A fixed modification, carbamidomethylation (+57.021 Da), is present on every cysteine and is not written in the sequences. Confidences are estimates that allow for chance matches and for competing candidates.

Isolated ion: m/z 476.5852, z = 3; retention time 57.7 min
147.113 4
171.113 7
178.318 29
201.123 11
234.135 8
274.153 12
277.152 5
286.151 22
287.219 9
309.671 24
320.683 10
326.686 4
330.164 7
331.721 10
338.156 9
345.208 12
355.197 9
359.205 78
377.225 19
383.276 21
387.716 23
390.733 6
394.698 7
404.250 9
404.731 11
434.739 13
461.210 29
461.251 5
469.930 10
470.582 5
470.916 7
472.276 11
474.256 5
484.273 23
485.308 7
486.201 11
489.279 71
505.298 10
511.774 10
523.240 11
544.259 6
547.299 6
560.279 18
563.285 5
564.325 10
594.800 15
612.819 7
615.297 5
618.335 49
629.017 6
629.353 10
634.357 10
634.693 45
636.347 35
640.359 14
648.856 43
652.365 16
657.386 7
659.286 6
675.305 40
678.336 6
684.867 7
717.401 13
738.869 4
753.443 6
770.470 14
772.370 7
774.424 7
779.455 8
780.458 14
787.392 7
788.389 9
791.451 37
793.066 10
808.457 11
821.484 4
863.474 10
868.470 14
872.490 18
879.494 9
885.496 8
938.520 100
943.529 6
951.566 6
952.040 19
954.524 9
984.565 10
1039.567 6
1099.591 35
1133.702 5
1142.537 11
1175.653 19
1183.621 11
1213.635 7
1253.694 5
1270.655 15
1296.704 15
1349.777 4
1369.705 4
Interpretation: RIIPCLDVDNGR
Reliability: firm
Mods: only the fixed ones | Elemental formula: C59H102N20O19S | Mass error: -0.9 ppm | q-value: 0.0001 | Measured neutral mass: 1426.734 Da | Residues whose order the peaks leave open: R1-I2, P4-C5
Annotation: {"461.210": "y4", "560.279": "y5", "675.305": "y6", "338.156": "y6(2+)", "788.389": "y7", "394.698": "y7(2+)", "523.240": "y9(2+)", "330.164": "z3", "544.259": "z5", "659.286": "z6", "772.370": "z7", "1142.537": "z10", "383.276": "b3", "640.359": "b5", "320.683": "b5(2+)", "753.443": "b6", "377.225": "b6(2+)", "868.470": "b7", "434.739": "b7(2+)", "484.273": "b8(2+)", "287.219": "c2", "657.386": "c5", "770.470": "c6", "885.496": "c7", "984.565": "c8", "1099.591": "c9", "1213.635": "c10", "1270.655": "c11", "470.582": "p-18(3+)", "486.201": "int(PCLD)", "470.916": "p-18(3+)+i"}
Probably co-isolated: HPAIQAVGFTGSLK (3+), giving y1 147.113, y4 404.250, y5 505.298, b5 547.299, b6 618.335, y6 652.365, b7 717.401, b8 774.424, y8 808.457, y9 879.494

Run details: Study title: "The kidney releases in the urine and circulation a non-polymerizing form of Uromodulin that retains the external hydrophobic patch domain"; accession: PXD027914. Sample details: organism: Homo sapiens; method: Orbitrap Fusion Lumos, trypsin digest, EThcD. Proteins were subjected to digestion with trypsin. The method of fragmentation was EThcD.